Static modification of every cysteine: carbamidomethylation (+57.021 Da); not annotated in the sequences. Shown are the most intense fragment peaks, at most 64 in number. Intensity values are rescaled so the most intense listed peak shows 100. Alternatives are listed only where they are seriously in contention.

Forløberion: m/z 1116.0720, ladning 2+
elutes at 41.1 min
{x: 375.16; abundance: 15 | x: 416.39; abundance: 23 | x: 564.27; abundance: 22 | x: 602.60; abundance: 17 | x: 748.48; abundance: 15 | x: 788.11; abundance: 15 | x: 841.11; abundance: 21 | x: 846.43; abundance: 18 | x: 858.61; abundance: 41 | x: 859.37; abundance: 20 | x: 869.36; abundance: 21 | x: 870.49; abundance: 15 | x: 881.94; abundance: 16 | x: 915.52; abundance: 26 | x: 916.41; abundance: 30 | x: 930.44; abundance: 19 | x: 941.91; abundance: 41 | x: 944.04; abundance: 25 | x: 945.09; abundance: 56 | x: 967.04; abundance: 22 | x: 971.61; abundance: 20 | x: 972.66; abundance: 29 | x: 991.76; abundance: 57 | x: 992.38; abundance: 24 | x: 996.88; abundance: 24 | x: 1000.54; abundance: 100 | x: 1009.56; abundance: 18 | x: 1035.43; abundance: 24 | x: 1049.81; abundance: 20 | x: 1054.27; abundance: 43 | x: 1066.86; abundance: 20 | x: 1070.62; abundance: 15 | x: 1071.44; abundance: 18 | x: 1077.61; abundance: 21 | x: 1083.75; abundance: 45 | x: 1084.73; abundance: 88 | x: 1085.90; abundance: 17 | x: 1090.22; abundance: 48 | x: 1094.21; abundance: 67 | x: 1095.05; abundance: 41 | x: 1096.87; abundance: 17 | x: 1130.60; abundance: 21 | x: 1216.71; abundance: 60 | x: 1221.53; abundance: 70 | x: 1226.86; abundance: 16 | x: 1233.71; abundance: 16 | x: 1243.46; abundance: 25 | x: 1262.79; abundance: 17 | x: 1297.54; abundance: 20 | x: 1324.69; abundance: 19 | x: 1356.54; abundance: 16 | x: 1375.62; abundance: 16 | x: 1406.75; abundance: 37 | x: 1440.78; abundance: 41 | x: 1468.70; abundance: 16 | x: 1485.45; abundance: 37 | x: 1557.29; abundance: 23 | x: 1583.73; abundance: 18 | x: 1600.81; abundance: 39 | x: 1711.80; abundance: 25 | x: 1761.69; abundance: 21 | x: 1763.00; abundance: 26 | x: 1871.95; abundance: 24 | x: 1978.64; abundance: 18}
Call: TIQQCCENILLNAAWLKR
Posterior probability: 90%
Molecular formula: C96H159N29O28S2 | Precursor mass error: -2.5 ppm | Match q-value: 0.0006 | Source protein: Aminopeptidase (Npepps, F1M9V7) | Observed mass: 2230.129 Da
Peaks accounted for: 416.39 y3, 602.60 y4, 858.61 y7, 971.61 y8, 1084.73 y9, 1440.78 y12, 1600.81 y13, 945.09 y15++, 1871.95 y15-NH3, 1130.60 b9-NH3, 1243.46 b10-NH3, 1356.54 b11-NH3, 1085.90 y9 13C

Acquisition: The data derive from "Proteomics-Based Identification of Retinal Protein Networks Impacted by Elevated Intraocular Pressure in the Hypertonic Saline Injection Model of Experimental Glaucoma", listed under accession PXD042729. Species of origin: Rattus norvegicus. Recorded for this sample: strain: Brown Norway; material: retina. Protease for the digest: trypsin. Recorded on LTQ Orbitrap Velos. Low-resolution MS/MS; allow 0.5 m/z on fragment masses.